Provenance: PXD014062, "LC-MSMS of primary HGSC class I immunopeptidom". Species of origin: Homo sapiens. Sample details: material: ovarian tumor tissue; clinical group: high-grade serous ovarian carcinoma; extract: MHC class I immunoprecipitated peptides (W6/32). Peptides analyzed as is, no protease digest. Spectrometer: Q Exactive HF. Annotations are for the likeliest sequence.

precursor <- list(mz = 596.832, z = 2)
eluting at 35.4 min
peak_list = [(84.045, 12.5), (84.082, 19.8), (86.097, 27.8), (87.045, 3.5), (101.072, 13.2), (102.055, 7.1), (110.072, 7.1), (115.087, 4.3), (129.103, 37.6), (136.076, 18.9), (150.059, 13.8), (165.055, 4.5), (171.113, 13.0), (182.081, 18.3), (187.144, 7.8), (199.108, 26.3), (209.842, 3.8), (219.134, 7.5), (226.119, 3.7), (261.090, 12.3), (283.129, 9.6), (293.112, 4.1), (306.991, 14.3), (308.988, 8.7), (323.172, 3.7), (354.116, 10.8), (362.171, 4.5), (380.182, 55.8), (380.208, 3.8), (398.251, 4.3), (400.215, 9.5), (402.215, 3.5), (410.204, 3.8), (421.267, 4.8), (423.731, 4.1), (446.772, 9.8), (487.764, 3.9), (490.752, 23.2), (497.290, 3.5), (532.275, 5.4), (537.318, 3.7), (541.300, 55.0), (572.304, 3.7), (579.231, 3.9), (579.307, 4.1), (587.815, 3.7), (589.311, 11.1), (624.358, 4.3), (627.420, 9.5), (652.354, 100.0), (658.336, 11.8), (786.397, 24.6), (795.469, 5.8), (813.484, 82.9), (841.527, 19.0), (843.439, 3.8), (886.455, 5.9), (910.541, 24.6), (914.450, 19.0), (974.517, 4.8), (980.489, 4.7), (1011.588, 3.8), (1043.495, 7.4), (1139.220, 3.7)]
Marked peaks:
182.081  y1
283.129  y2
380.182  y3
627.420  b6
813.484  b8
910.541  b9
1011.588  b10
362.171  y3-H2O
795.469  b8-H2O
446.772  b9-H2O(2+)
497.290  b10-H2O(2+)
84.045  immonium E-H2O
84.082  immonium K-NH3
86.097  immonium L/I
102.055  immonium E
136.076  immonium Y
Peptide: KLKGTVGEPTY
How sure: 0.90
Alternatives: none found
Formula: C54H89N13O17
Cleavages seen: 4 of 10
Neutral mass: 1191.649 Da
Probable second peptide in the scan: LQRMEQQEM, 2+, precursor 596.78. Ions: y1 150.059, b3 398.251, b5 658.336, b6 786.397, b7 914.450, b8 1043.495